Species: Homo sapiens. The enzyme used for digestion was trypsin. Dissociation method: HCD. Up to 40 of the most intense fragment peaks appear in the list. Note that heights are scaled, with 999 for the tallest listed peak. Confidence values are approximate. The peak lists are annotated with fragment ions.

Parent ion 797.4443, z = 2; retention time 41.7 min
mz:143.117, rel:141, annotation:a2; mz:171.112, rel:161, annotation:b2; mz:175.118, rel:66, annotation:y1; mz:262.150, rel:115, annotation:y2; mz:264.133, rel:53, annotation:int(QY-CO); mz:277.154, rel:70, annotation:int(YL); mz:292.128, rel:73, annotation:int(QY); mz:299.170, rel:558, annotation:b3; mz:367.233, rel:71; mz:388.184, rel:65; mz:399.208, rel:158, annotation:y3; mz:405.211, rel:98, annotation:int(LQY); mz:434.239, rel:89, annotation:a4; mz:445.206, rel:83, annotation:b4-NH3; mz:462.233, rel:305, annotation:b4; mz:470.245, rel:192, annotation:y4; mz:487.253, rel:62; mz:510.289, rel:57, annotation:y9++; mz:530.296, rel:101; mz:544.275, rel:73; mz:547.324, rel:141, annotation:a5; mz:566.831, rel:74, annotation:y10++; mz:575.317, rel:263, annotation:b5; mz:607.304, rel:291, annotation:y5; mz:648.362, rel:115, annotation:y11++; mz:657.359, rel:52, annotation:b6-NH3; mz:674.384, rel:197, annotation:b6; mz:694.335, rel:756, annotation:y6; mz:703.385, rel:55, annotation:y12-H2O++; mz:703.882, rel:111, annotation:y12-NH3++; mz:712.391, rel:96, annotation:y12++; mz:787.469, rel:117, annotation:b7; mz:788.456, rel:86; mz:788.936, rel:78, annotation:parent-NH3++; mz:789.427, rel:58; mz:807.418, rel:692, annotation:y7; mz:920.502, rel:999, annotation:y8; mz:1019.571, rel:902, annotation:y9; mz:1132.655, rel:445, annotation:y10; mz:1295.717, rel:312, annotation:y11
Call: GLQYLVLLSHAHSR, probability 99%
Theoretical neutral mass: 1592.8787 Da
Intensity explained: 94%
Bonds covered: 12 of 13
Protein: Zinc finger protein 692 (ZNF692, Q9BU19)